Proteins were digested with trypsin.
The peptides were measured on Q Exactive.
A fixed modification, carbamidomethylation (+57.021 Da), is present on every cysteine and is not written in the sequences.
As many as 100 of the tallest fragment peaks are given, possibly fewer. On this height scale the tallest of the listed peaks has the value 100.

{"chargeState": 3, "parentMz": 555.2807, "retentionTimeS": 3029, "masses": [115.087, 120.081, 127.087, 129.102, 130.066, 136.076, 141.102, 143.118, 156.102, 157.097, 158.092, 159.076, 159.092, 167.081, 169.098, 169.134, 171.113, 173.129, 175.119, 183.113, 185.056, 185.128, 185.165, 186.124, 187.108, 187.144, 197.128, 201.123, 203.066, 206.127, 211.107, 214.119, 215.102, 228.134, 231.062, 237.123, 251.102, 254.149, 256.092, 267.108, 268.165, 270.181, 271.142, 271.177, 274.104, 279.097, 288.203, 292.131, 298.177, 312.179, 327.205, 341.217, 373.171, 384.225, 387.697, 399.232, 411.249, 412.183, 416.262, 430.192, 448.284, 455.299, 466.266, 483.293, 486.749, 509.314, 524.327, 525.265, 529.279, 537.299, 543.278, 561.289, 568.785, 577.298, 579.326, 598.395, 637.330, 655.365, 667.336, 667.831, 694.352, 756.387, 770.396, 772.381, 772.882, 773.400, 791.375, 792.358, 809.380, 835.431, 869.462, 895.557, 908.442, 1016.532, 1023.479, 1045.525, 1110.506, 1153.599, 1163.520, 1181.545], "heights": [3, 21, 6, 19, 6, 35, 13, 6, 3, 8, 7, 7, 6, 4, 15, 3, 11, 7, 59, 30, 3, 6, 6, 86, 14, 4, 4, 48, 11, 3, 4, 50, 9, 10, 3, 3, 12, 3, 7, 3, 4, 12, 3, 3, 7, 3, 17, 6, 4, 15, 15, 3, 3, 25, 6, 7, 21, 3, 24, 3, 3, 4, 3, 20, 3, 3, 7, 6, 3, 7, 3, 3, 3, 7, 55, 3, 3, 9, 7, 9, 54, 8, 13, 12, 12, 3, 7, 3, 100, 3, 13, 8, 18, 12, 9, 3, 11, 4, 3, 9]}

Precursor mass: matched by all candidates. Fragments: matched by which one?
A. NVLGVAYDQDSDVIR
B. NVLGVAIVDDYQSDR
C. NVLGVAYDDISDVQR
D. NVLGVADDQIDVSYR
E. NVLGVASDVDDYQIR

Answer: E, NVLGVASDVDDYQIR.

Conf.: high, 99%
Fragment ions: 175.12 = y1 +R; 288.20 = y2 +I; 416.26 = y3 +Q; 579.33 = y4 +Y; 694.35 = y5 +D; 809.38 = y6 +D; 908.44 = y7 +V; 1023.48 = y8 +D; 1110.51 = y9 +S; 1181.55 = y10 +A; 214.12 = b2 +NV; 327.21 = b3 +L; 384.23 = b4 +G; 483.29 = b5 +V; 756.39 = b8 +ASD; 158.09 = y1-NH3; 271.18 = y2-NH3; 399.23 = y3-NH3; 791.38 = y6-H2O; 792.36 = y6-NH3; 466.27 = b5-NH3; 537.30 = b6-NH3; 186.12 = a2; 455.30 = a5; 129.10 = int GV-CO; 143.12 = int LG-CO; 157.10 = int GV; 159.08 = int AS; 171.11 = int LG; 185.06 = int SD-H2O; 187.11 = int DV-CO; 203.07 = int SD; 215.10 = int DV; 228.13 = int GVA; 231.06 = int DD; 251.10 = int DY-CO; 256.09 = int ASD-H2O; 270.18 = int VLG; 274.10 = int ASD; 279.10 = int DY; 292.13 = int YQ; 341.22 = int LGVA; 373.17 = int VASD; 136.08 = imm. Y